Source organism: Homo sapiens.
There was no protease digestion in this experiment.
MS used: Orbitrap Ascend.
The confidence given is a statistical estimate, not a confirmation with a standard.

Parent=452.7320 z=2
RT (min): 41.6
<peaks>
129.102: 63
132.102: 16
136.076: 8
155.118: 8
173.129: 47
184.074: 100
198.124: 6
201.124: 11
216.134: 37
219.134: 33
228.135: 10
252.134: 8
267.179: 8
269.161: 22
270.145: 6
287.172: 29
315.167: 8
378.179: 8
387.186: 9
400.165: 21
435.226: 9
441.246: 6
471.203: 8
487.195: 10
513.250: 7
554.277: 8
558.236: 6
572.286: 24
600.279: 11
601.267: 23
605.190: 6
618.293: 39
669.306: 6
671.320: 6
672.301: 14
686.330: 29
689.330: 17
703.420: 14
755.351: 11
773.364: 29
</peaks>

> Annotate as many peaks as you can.
132.102,y1+
198.124,b2-H2O+
201.124,y2-H2O+
216.134,b2+
219.134,y2+
269.161,b3-H2O+
270.145,b3-NH3+
287.172,b3+
315.167,y3-H2O+
378.179,b8-H2O++
387.186,b8++
400.165,int PGMN
441.246,b5+
487.195,int PGMNS
554.277,b6-H2O+
572.286,b6+
600.279,y6-H2O+
601.267,y6-NH3+
618.293,y6+
669.306,b7-NH3+
671.320,y7-H2O+
672.301,y7-NH3+
686.330,b7+
689.330,y7+
755.351,b8-H2O+
773.364,b8+

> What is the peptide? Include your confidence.
SKAPGMNSL (prob. 99%)